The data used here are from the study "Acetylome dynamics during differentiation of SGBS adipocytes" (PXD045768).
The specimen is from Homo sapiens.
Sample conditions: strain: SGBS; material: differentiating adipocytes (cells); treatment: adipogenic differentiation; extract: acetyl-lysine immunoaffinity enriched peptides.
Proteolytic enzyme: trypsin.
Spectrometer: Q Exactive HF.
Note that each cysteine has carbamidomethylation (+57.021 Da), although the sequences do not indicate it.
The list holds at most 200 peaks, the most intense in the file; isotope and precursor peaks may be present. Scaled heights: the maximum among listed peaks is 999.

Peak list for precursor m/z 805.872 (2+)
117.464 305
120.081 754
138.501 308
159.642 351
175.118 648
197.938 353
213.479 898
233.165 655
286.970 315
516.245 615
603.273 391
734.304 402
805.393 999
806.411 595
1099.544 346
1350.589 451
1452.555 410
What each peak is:
175.118 y1 +R
516.245 y4 +PED
603.273 y5 +S
734.304 y6 +M
1350.589 y11
233.165 a2
120.081 immonium F
Suggested sequence: FLSETEK(ac)MSPEDR
Assignment confidence: 90%
Mods: acetylation on K7; Elemental formula: C68H107N17O26S; Matched intensity: 45%; Cleavages seen: 5 of 12; Species: Homo sapiens; Specificity: one end was not made by the enzyme; Order taken from the database: F1-L2, S3-K7, P10-D12